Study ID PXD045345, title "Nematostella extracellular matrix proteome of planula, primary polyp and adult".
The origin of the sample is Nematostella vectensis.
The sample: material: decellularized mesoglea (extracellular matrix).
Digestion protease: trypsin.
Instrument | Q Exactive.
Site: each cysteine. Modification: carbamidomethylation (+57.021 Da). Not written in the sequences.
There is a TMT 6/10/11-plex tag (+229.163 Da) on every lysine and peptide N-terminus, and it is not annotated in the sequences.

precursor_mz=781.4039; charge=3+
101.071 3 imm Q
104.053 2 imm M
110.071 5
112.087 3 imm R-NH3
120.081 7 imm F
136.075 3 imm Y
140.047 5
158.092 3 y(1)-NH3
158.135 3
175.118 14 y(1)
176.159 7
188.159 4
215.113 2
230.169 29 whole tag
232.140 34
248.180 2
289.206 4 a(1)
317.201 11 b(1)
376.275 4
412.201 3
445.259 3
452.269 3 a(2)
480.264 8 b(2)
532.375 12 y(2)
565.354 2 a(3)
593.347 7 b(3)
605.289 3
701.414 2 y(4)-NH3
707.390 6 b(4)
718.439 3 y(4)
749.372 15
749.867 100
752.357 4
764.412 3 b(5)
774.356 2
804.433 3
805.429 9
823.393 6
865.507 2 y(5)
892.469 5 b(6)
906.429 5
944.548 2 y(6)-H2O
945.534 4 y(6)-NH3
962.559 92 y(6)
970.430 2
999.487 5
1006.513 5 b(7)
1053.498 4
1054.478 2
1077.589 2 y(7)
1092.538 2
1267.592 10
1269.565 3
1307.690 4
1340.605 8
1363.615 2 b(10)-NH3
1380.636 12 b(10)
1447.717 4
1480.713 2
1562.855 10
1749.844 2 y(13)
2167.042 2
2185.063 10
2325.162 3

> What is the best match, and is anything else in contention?
SYLNGQNMQDPFGEKR, probability 0.99

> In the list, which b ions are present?
b1, b2, b3, b4, b5, b6, b7 and b10.

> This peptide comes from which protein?
Ubiquitin-conjugating enzyme E2 Z (NEMVEDRAFT_v1g158438, A7RGR4), residues 220 to 235; number of other genes with the same peptide: 1.